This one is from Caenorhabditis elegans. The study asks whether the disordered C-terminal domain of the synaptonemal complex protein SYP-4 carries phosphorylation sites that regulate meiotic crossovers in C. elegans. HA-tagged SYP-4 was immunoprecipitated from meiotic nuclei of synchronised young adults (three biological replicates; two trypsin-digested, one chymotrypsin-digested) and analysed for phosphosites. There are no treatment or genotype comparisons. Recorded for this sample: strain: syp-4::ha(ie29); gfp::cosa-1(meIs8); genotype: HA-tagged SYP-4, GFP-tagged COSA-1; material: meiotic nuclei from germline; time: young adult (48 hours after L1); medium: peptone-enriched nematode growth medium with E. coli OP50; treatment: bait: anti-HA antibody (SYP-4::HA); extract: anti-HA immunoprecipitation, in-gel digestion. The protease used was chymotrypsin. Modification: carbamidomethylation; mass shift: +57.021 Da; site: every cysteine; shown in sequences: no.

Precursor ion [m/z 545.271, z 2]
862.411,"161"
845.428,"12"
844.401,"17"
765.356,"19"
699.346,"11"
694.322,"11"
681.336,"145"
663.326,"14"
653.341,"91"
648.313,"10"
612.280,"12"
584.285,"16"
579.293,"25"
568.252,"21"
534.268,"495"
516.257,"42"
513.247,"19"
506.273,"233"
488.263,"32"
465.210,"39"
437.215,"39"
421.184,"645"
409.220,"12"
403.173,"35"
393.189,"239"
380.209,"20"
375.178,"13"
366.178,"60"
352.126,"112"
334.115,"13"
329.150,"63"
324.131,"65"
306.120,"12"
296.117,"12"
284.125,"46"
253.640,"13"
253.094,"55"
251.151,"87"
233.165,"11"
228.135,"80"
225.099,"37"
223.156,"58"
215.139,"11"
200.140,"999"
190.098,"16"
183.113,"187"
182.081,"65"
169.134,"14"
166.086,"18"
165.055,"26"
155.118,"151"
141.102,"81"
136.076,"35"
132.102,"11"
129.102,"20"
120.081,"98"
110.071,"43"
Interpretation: NIPADHIFY [99%]
Formula: C52H72N12O14
Matched intensity: 64%
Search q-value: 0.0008
Source protein: Nitrilase and fragile histidine triad fusion protein NitFhit (nft-1, O76463)
Peak labels: {"110.071": "imm(H)", "120.081": "imm(F)", "136.076": "imm(Y)", "182.081": "y1+", "200.140": "a2+", "228.135": "b2+", "284.125": "internal PAD", "324.131": "internal ADH", "329.150": "y2+", "366.178": "internal DHI", "421.184": "internal PADH", "437.215": "internal ADHI", "513.247": "internal DHIF", "534.268": "internal PADHI", "579.293": "y4+", "648.313": "b6+", "681.336": "internal PADHIF", "694.322": "y5+", "765.356": "y6+", "844.401": "y7-H2O+", "862.411": "y7+"}